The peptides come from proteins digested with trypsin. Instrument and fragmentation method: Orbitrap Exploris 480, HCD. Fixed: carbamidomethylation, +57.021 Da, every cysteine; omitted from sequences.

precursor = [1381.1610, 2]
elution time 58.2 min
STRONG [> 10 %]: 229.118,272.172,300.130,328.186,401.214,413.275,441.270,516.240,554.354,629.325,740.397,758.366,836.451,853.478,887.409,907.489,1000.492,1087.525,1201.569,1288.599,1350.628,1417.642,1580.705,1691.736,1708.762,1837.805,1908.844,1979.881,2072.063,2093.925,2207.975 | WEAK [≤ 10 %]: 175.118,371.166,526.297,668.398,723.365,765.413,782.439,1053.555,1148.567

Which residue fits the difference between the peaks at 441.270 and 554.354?
Gap of 113.084 observed, consistent with residue mass 113.084 for leucine or isoleucine (L/I).

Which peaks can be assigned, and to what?
175.118 y1; 272.172 y2; 401.214 y3; 516.240 y4; 629.325 y5; 758.366 y6; 887.409 y7; 1000.492 y8; 1087.525 y9; 1201.569 y10; 1288.599 y11; 1417.642 y12; 1580.705 y13; 1708.762 y14; 1837.805 y15; 1908.844 y16; 1979.881 y17; 2093.925 y18; 2207.975 y19; 229.118 b2; 328.186 b3; 441.270 b4; 554.354 b5; 668.398 b6; 782.439 b7; 853.478 b8; 1053.555 b10; 1691.736 y14-NH3; 765.413 b7-NH3; 836.451 b8-NH3; 907.489 b9-NH3; 413.275 a4; 300.130 int. NNA; 371.166 int. NNAA

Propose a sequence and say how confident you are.
1. IDVLINNAAEQYESNSIEEIDEPR | confident, 99%

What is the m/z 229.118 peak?
The ion b2 gives the peak at m/z 229.118; it corresponds to the first 2 residues (ID), charge 1+.

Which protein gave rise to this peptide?
3-oxoacyl-[acyl-carrier-protein] reductase (HID58_002387, A0ABQ8EMC5, Brassica napus), residues 163 to 186; number of other genes with the same peptide: 4.